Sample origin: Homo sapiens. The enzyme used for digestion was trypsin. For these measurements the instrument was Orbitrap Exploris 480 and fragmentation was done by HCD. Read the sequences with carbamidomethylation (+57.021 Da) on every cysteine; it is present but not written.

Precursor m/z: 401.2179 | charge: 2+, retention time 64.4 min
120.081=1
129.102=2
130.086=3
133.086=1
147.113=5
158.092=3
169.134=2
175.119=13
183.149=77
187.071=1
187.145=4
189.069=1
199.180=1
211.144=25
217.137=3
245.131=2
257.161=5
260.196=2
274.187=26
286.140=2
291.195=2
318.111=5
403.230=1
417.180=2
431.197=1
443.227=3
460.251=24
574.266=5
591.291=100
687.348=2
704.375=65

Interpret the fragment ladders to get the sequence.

At charge 2+, a precursor m/z of 401.2179 gives a neutral mass of 800.421 Da.

Stepping through the y ions from the C-terminus, beginning from water plus a proton (19.018):
y1 175.119: +156.101 = R
y2 274.187: +99.068 = V
y3 403.230: +129.043 = E
y4 460.251: +57.021 = G
y5 591.291: +131.040 = M
y6 704.375: +113.084 = L/I
Subtract the last y ion from the whole peptide (MH+): 97.05 = P

It matches PLMGEVR, which is 800.421 Da by calculation. Note that the steps do not separate L from I.

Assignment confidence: confident, 99%
Interpreted peaks:
591.29 → y5+
183.15 → a2+
704.38 → y6+
274.19 → y2+
211.14 → b2+
460.25 → y4+
175.12 → y1+
257.16 → y2-NH3+
318.11 → int. MGE
574.27 → y5-NH3+
217.14 → int. LM-CO
158.09 → y1-NH3+
443.23 → y4-NH3+
417.18 → int. MGEV
286.14 → int. GEV
245.13 → int. LM
687.35 → y6-NH3+
189.07 → int. MG
187.07 → int. GE
431.20 → int. LMGE
403.23 → y3+